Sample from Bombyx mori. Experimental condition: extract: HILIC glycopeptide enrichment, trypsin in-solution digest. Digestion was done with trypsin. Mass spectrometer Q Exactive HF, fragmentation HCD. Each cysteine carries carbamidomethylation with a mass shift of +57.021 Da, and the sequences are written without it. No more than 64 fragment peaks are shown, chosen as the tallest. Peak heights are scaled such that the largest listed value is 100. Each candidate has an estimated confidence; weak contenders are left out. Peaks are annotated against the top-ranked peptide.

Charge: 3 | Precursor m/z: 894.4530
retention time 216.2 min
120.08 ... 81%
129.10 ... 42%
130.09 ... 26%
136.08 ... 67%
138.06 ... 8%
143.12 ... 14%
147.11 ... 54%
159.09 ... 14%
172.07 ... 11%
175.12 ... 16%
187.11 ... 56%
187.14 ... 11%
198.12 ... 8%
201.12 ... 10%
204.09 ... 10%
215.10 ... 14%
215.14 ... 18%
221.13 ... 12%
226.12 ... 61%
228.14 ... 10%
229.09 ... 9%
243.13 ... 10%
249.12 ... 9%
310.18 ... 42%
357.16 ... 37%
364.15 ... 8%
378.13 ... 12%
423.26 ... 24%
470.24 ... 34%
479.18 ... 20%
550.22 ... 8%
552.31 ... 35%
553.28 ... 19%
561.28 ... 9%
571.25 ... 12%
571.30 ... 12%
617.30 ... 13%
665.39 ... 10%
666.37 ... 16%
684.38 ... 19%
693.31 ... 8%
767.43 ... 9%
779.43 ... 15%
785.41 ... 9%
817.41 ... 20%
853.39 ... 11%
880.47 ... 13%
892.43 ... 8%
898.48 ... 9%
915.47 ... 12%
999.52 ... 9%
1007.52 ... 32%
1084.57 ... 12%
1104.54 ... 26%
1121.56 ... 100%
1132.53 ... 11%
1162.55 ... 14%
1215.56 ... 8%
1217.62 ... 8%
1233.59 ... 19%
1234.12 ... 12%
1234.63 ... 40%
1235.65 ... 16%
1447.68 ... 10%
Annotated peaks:
m/z 147.11: y1+
m/z 310.18: y2+
m/z 423.26: y3+
m/z 552.31: y4+
m/z 665.39: y5+
m/z 779.43: y6+
m/z 1007.52: y8+
m/z 1121.56: y9+
m/z 561.28: y9++
m/z 892.43: y15++
m/z 1234.12: y21++
m/z 215.10: b2+
m/z 571.25: b5+
m/z 898.48: b8+
m/z 999.52: b9+
m/z 1447.68: b13+
m/z 129.10: y1-H2O+
m/z 130.09: y1-NH3+
m/z 1104.54: y9-NH3+
m/z 1217.62: y10-NH3+
m/z 880.47: b8-H2O+
m/z 187.11: a2+
m/z 187.14: IT-CO internal
m/z 198.12: PQ-CO internal
m/z 215.14: IT internal
m/z 221.13: TF-CO internal
m/z 226.12: PQ internal
m/z 228.14: IN internal
m/z 229.09: NN internal
m/z 243.13: IE internal
m/z 249.12: TF internal
m/z 357.16: PQM internal
m/z 364.15: TFD internal
m/z 378.13: FDD internal
m/z 470.24: PQMI internal
m/z 479.18: TFDD internal
m/z 571.30: PQMIT internal
m/z 684.38: PQMITI internal
m/z 120.08: imm F
m/z 136.08: imm Y
Best hit: DVPQMITITFDDAINNNNIELYK
Certainty: 99%
Mods: none | Chemical formula: C118H185N29O40S | Mass error: +11.8 ppm | Intensity explained: 75% | Bonds covered: 13 of 22 | Order not fixed by the main ion series: D1-V2, P3-M5, I6-I8, F10-A13